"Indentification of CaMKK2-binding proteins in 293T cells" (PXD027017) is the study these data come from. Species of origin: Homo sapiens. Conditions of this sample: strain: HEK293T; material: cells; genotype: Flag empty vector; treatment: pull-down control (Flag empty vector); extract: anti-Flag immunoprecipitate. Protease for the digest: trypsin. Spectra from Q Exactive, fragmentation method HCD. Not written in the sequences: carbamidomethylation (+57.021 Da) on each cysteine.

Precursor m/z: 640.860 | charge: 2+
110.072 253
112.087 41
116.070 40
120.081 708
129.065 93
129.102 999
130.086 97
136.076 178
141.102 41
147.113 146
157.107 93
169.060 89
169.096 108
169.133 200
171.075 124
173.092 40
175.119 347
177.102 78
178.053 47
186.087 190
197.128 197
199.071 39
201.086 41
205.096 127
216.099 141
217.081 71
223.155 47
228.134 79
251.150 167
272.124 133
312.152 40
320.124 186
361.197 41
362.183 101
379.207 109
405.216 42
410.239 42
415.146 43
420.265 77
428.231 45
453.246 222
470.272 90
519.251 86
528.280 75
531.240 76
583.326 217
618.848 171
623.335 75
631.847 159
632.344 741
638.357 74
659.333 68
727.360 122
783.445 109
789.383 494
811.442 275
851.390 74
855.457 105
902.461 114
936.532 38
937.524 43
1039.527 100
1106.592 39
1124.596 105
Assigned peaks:
y1 +R	175.119
y4 +PPT	470.272
y6 +PA	638.357
y12	1124.596
b9	811.442
b12 +PPT	1106.592
y1-H2O	157.107
y4-NH3	453.246
a9	783.445
precursor-H2O++	631.847
precursor-NH3++	632.344
internal SGA	216.099
imm. R-NH3	112.087
Top hit: RGTLSGAPAPPTR
Match probability: 90%
Modifications: none | Explained intensity: 26% | Backbone bonds with an ion: 4 of 12 | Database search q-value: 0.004 | Species: Homo sapiens | Measured neutral mass: 1279.705 Da